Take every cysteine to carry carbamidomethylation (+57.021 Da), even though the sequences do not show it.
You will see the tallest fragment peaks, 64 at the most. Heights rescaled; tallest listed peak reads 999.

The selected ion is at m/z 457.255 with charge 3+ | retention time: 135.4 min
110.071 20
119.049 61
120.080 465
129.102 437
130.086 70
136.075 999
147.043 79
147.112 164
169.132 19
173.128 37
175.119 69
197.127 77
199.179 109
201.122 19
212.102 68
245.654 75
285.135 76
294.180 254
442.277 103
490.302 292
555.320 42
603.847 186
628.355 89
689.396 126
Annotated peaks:
- 147.112: y1
- 294.180: y2
- 197.127: y3++
- 490.302: y4
- 245.654: y4++
- 555.320: y9++
- 603.847: y10++
- 129.102: y1-H2O
- 130.086: y1-NH3
- 212.102: PN internal
- 120.080: immonium F
- 136.075: immonium Y
Possible identities:
- YPNTYKIPVFK (0.99)
Mods: none | Calculated monoisotopic mass: 1368.7442 Da | Explained intensity: 79% | Bonds covered: 6 of 10 | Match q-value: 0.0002 | Order taken from the database: N3-I7

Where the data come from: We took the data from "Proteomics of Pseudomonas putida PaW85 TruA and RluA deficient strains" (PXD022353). The sample was taken from Pseudomonas putida KT2440. The sample: strain: PaW85 (KT2440 isogenic); material: whole cells; genotype: truA deletion; medium: M9 glucose + casamino acids; time: mid-log phase. Digest: trypsin. Tandem mass spectra were obtained on LTQ Orbitrap XL.